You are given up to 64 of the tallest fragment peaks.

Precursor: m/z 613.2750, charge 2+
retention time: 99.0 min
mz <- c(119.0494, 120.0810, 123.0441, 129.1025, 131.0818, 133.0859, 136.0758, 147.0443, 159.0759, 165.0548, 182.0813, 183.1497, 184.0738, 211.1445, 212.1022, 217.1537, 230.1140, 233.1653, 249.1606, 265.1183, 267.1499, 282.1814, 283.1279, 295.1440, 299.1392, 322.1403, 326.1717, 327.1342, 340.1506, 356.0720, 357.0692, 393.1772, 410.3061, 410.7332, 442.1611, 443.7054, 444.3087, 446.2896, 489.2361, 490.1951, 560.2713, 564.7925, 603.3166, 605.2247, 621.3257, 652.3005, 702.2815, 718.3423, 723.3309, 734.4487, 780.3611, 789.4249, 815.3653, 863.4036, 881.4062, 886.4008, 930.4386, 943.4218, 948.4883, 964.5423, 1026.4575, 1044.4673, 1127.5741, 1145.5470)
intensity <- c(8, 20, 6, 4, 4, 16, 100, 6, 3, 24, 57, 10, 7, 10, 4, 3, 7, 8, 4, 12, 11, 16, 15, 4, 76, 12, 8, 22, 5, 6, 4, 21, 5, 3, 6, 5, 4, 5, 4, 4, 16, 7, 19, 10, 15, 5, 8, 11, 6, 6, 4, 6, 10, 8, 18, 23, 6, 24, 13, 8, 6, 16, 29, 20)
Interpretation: YYYDPLAGTY
Confidence: near certain
Modifications: none
Elemental formula: C60H76N10O18
Theoretical neutral mass: 1224.5339 Da
Cleavages seen: 8 of 9
Protein's organism: Homo sapiens
Neutral mass: 1224.535 Da
Stretches of unproven order: none
Ion assignments: 131.0818 GT-CO internal, 136.0758 Y immonium, 159.0759 GT internal, 182.0813 y1+, 183.1497 PL-CO internal, 211.1445 PL internal, 212.1022 AGT-H2O internal, 230.1140 AGT internal, 265.1183 y2-H2O+, 282.1814 PLA internal, 283.1279 y2+, 299.1392 a2+, 322.1403 y3-H2O+, 326.1717 DPL internal, 327.1342 b2+, 340.1506 y3+, 393.1772 y4-H2O+, 442.1611 YYD internal, 489.2361 YDPL internal, 490.1951 b3+, 603.3166 y6-H2O+, 605.2247 b4+, 621.3257 y6+, 702.2815 b5+, 718.3423 y7-H2O+, 815.3653 b6+, 881.4062 y8-H2O+, 886.4008 b7+, 943.4218 b8+, 1026.4575 b9-H2O+, 1044.4673 b9+

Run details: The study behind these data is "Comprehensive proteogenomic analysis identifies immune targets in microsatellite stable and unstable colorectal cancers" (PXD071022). Species of origin: Homo sapiens. Recorded for this sample: material: primary tumor tissue (colon); clinical group: colorectal adenocarcinoma; extract: HLA class I peptides (W6/32 immunoprecipitation). The peptides went into the measurement without being digested by a protease. The mass spectrometer was Orbitrap Ascend.